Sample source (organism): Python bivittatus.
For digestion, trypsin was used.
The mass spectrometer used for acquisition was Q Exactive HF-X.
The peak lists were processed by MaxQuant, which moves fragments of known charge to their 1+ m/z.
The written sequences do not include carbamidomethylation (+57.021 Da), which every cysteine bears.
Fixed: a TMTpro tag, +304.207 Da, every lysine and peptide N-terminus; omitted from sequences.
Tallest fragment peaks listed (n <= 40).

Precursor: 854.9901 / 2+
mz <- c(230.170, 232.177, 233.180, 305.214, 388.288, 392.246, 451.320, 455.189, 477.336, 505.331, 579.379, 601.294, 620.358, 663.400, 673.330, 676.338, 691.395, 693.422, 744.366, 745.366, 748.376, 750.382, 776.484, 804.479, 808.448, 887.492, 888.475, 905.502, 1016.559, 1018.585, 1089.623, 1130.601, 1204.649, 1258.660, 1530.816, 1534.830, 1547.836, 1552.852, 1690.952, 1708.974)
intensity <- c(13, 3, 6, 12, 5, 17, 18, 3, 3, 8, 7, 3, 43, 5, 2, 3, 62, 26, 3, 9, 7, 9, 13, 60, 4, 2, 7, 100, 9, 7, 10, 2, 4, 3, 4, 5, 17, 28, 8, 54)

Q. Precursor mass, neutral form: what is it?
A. Multiplying (m/z − 1.00728) by 2 gives a neutral mass of 1707.966 Da.

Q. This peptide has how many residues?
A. It has 10 residues.

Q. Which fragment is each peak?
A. 451.320 = y1 +K | 579.379 = y2 +Q | 693.422 = y3 +N | 808.448 = y4 +D | 905.502 = y5 +P | 1018.585 = y6 +I | 1089.623 = y7 +A | 1204.649 = y8 +D | 392.246 = b1 +S | 505.331 = b2 +I | 620.358 = b3 +D | 691.395 = b4 +A | 804.479 = b5 +I | 1016.559 = b7 +PD | 1130.601 = b8 +N | 1258.660 = b9 +Q | 887.492 = y5-18 | 888.475 = y5-17 | 477.336 = a2 | 663.400 = a4 | 776.484 = a5 | 1708.974 = p | 455.189 = internal PDNQ | 305.214 = cleaved tag

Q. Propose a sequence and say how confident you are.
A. SIDAIPDNQK, secure, 99%

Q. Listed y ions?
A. y1, y2, y3, y4, y5, y6, y7 and y8.

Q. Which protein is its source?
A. F-actin-capping protein subunit beta (CAPZB, A0A9F3QUQ4), residues 158 to 167.